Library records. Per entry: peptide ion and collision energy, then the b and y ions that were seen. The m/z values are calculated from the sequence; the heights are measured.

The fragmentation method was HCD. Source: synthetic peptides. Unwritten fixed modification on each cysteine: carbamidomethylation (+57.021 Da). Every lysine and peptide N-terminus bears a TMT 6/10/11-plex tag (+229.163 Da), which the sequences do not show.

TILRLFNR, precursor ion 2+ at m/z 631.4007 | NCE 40
175.1190 | 100 "y1"; 289.1619 | 7 "y2"; 331.2179 | 41 "b1"; 357.2472 | 18 "b4^2"
436.2303 | 11 "y3"; 444.3019 | 50 "b2"; 466.2954 | 5 "y7^2"; 487.3234 | 12 "b6^2"
544.3449 | 33 "b7^2"; 549.3143 | 17 "y4"; 557.3860 | 29 "b3"; 713.4871 | 7 "b4"
818.4995 | 9 "y6"; 973.6396 | 6 "b6"

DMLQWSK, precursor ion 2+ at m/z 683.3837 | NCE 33
345.1971 | 81 "b1"; 376.2757 | 48 "y1"; 463.3078 | 76 "y2"; 476.2376 | 72 "b2"
589.3217 | 76 "b3"; 649.3871 | 88 "y3"; 717.3802 | 100 "b4"; 777.4457 | 59 "y4"
890.5297 | 33 "y5"; 903.4596 | 27 "b5"; 990.4916 | 15 "b6"; 1021.5702 | 29 "y6"

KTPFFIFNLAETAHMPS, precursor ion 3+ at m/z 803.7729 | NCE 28
203.1026 | 28 "y2"; 334.1431 | 24 "y3"; 471.2020 | 16 "y4"; 540.3363 | 12 "b5^2"
596.8784 | 40 "b6^2"; 670.4125 | 20 "b7^2"; 727.4340 | 68 "b8^2"; 783.9761 | 44 "b9^2"
819.4946 | 40 "b10^2"; 884.0159 | 40 "b11^2"; 934.5397 | 44 "b12^2"; 970.0583 | 100 "b13^2"
1038.5878 | 20 "b14^2"; 1104.1080 | 12 "b15^2"

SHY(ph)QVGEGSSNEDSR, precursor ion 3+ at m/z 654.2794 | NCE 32
175.1190 | 2 "y1"; 227.6342 | 1 "b2^2"; 262.1510 | 24 "y2"; 317.2022 | 1 "b1"
349.1490 | 13 "b3^2"; 377.1779 | 3 "y3"; 413.1783 | 100 "b4^2"; 454.2611 | 12 "b2"
462.7125 | 26 "b5^2"; 491.2233 | 20 "b6^2"; 506.2205 | 2 "y4"; 555.7446 | 15 "b7^2"
568.7444 | 1 "y11^2"; 584.2553 | 6 "b8^2"; 620.2634 | 5 "y5"; 627.7713 | 2 "b9^2"
697.2908 | 10 "b3"; 707.2955 | 9 "y6"; 794.3275 | 8 "y7"; 825.3494 | 8 "b4"
850.3436 | 2 "b13^2"; 851.3489 | 29 "y8"; 924.4178 | 4 "b5"; 980.3915 | 9 "y9"
1037.4130 | 35 "y10"; 1110.4818 | 1 "b7"; 1136.4814 | 8 "y11"

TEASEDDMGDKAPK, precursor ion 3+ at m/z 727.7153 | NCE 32
331.2179 | 11 "b1"; 376.2757 | 22 "y1"; 451.3154 | 100 "y4^2"; 460.2605 | 13 "b2"
473.3285 | 39 "y2"; 531.2976 | 11 "b3"; 537.3396 | 8 "y6^2"; 544.3656 | 9 "y3"
602.8599 | 71 "y7^2"; 660.3733 | 35 "y8^2"; 717.8868 | 13 "y9^2"; 819.3901 | 11 "b11^2"
825.9241 | 9 "y11^2"; 854.9086 | 21 "b12^2"; 861.4426 | 14 "y12^2"; 862.3992 | 21 "b6"
925.9639 | 13 "y13^2"; 977.4261 | 34 "b7"; 1280.5150 | 33 "b10"

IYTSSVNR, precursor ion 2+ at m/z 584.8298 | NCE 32
175.1190 | 45 "y1"; 289.1619 | 4 "y2"; 343.2543 | 36 "b1"; 388.2303 | 2 "y3"
475.2623 | 4 "y4"; 506.3176 | 18 "b2"; 562.2944 | 11 "y5"; 607.3653 | 17 "b3"
663.3420 | 21 "y6"; 694.3973 | 17 "b4"; 781.4293 | 63 "b5"; 826.4053 | 100 "y7"
880.4977 | 30 "b6"; 994.5406 | 41 "b7"

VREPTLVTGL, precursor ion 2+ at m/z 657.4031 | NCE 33
132.1019 | 10 "y1"; 189.1234 | 24 "y2"; 290.1711 | 42 "y3"; 329.2386 | 3 "b1"
389.2395 | 6 "y4"; 406.7450 | 11 "b5^2"; 463.2870 | 44 "b6^2"; 485.3397 | 4 "b2"
512.8213 | 100 "b7^2"; 563.3451 | 84 "b8^2"; 591.8558 | 50 "b9^2"; 614.3823 | 12 "b3"
700.4240 | 3 "y7"; 812.4828 | 4 "b5"; 925.5668 | 24 "b6"; 985.5677 | 2 "y9"
1024.6353 | 34 "b7"; 1125.6830 | 6 "b8"; 1182.7043 | 5 "b9"

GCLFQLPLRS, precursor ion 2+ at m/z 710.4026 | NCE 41
262.1510 | 6 "y2"; 287.1917 | 13 "b1"; 447.2223 | 39 "b2"; 472.2878 | 25 "y4"
560.3064 | 76 "b3"; 585.3719 | 9 "y5"; 657.8813 | 3 "b9^2"; 707.3748 | 71 "b4"
713.4304 | 6 "y6"; 835.4333 | 100 "b5"; 860.4988 | 13 "y7"; 948.5175 | 26 "b6"
973.5829 | 9 "y8"; 1133.6135 | 7 "y9"; 1158.6543 | 6 "b8"

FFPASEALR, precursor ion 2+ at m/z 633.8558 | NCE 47
175.1190 | 100 "y1"; 288.2030 | 8 "y2"; 359.2401 | 25 "y3"; 377.2386 | 62 "b1"
488.2827 | 3 "y4"; 524.3070 | 41 "b2"; 575.3148 | 4 "y5"; 621.3598 | 2 "b3"
646.3519 | 3 "y6"; 692.3969 | 10 "b4"; 743.4046 | 12 "y7"; 779.4290 | 8 "b5"
890.4730 | 6 "y8"; 908.4716 | 6 "b6"; 979.5087 | 1 "b7"

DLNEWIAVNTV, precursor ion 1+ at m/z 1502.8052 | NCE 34
345.1971 | 24 "b1"; 458.2812 | 16 "b2"; 572.3242 | 28 "b3"; 701.3668 | 98 "b4"
887.4460 | 100 "b5"; 1000.5301 | 68 "b6"; 1071.5673 | 63 "b7"; 1170.6356 | 18 "b8"
1284.6786 | 5 "b9"

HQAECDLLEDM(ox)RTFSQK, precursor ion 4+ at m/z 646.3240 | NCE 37
184.1182 | 1 "b1^2"; 248.1475 | 40 "b2^2"; 283.6660 | 29 "b3^2"; 348.1873 | 30 "b4^2"
367.2291 | 36 "b1"; 376.2757 | 13 "y1"; 428.2027 | 12 "b5^2"; 485.7161 | 100 "b6^2"
495.2877 | 23 "b2"; 498.2954 | 4 "y6^2"; 504.3343 | 7 "y2"; 542.2582 | 6 "b7^2"
566.3248 | 20 "b3"; 571.8131 | 30 "y7^2"; 591.3663 | 10 "y3"; 629.3266 | 15 "y8^2"
693.8479 | 30 "y9^2"; 695.3674 | 23 "b4"; 738.4348 | 5 "y4"; 750.3899 | 27 "y10^2"
806.9319 | 8 "y11^2"; 839.4824 | 4 "y5"; 855.3981 | 2 "b5"; 864.4454 | 6 "y12^2"
944.4608 | 4 "y13^2"; 970.4250 | 18 "b6"; 1083.5090 | 3 "b7"

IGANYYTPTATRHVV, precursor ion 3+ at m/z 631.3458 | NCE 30
217.1547 | 3 "y2"; 343.2543 | 3 "b1"; 354.2136 | 1 "y3"; 392.2272 | 2 "y7^2"
400.2757 | 1 "b2"; 440.7536 | 58 "y8^2"; 471.3128 | 7 "b3"; 491.2774 | 14 "y9^2"
510.3147 | 2 "y4"; 572.8091 | 1 "y10^2"; 585.3558 | 63 "b4"; 611.3624 | 7 "y5"
682.3995 | 10 "y6"; 748.4191 | 86 "b5"; 769.9119 | 5 "b12^2"; 783.4471 | 14 "y7"
838.4413 | 10 "b13^2"; 880.4999 | 100 "y8"; 911.4824 | 28 "b6"; 981.5476 | 21 "y9"
1012.5301 | 23 "b7"; 1144.6110 | 3 "y10"

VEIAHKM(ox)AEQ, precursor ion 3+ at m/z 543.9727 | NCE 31
147.0764 | 37 "y1"; 276.1190 | 9 "y2"; 329.2386 | 6 "b1"; 390.2343 | 41 "b5^2"
458.2812 | 31 "b2"; 494.1915 | 9 "y4"; 494.7578 | 28 "y6^2"; 530.2764 | 6 "y7^2"
568.8632 | 100 "b6^2"; 571.3653 | 34 "b3"; 586.8184 | 6 "y8^2"; 642.4024 | 72 "b4"
677.8995 | 12 "b8^2"; 742.4208 | 25 "b9^2"; 779.4613 | 3 "b5"; 851.4494 | 12 "y5"
988.5084 | 3 "y6"

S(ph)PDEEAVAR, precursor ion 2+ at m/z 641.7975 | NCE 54
175.1190 | 100 "y1"; 246.1561 | 18 "y2"; 345.2245 | 6 "y3"; 397.1686 | 12 "b1"
416.2616 | 26 "y4"; 545.3042 | 10 "y5"; 609.2483 | 5 "b3"; 674.3468 | 15 "y6"
738.2909 | 4 "b4"; 789.3737 | 5 "y7"; 867.3334 | 2 "b5"; 886.4265 | 4 "y8"